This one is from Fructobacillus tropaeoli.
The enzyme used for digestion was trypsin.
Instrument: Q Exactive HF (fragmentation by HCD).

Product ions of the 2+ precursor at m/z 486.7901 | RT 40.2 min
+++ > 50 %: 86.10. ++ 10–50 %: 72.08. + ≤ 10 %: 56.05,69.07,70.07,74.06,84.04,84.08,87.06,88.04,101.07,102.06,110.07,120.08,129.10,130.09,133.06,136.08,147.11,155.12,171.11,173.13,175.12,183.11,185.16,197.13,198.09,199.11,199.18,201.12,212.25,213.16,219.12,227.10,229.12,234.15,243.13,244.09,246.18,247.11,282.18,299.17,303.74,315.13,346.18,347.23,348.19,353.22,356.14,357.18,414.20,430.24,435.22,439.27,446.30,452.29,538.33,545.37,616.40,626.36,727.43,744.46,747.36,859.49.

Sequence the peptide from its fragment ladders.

The precursor at m/z 486.7901 with charge 2+ has a neutral mass of 971.566 Da.

Take water plus a proton (19.018) as the start and read the y series from the C-terminus:
y1 147.11: +128.09 = K
y2 246.18: +99.07 = V
y3 347.23: +101.05 = T
y4 446.30: +99.07 = V
y5 545.37: +99.07 = V
y6 616.40: +71.03 = A
y7 744.46: +128.06 = Q
y8 859.49: +115.03 = D
Subtracting the last y ion from MH+: 113.08 = L/I

b series from the N-terminal end, starting value H+ (1.007):
b2 229.12: +228.11 = possibly D + L/I, or E + V, or M + P
b3 357.18: +128.06 = Q

Record: peptide IDQAVVTVK, matched; mass 971.565 Da, calculated. The mass differences alone cannot distinguish L from I.

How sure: very high, 99%
Matched peaks:
147.11: y1
246.18: y2
347.23: y3
446.30: y4
545.37: y5
616.40: y6
744.46: y7
859.49: y8
430.24: y8++
229.12: b2
357.18: b3
129.10: y1-H2O
130.09: y1-NH3
727.43: y7-NH3
201.12: a2
171.11: AV internal
244.09: DQ internal
299.17: QAV internal
315.13: DQA internal
414.20: DQAV internal
72.08: imm(V)
74.06: imm(T)
84.04: imm(Q-NH3)
84.08: imm(K-NH3)
86.10: imm(L/I)
88.04: imm(D)
101.07: imm(Q)